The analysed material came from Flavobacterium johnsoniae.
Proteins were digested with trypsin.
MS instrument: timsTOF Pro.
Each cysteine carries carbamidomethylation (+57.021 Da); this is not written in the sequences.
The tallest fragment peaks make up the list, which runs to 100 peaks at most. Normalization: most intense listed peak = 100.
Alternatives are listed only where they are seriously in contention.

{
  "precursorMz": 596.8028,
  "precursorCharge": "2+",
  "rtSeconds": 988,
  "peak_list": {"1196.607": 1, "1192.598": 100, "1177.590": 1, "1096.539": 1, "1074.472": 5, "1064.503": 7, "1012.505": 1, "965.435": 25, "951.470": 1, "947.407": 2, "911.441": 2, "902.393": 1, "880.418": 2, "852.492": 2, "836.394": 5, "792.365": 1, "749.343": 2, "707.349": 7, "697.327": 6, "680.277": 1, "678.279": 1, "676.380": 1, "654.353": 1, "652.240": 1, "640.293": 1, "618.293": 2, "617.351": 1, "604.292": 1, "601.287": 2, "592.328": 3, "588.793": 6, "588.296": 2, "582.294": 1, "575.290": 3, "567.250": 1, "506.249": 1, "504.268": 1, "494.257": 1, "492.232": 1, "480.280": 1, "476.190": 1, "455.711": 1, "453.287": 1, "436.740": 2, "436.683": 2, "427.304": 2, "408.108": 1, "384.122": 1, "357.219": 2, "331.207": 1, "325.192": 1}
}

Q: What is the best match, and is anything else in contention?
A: {"KVEEN[+0.9840]NFGVR": "very strong, 98%"}

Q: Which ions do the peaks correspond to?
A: 331.207 [y3]; 357.219 [b3]; 575.290 [y5-NH3]; 588.296 [precursor-NH3^2]; 592.328 [y5]; 601.287 [b5]; 697.327 [b6-H2O]; 707.349 [y6]; 836.394 [y7]; 902.393 [b8-NH3]; 965.435 [y8]; 1064.503 [y9]; 1192.598 [precursor]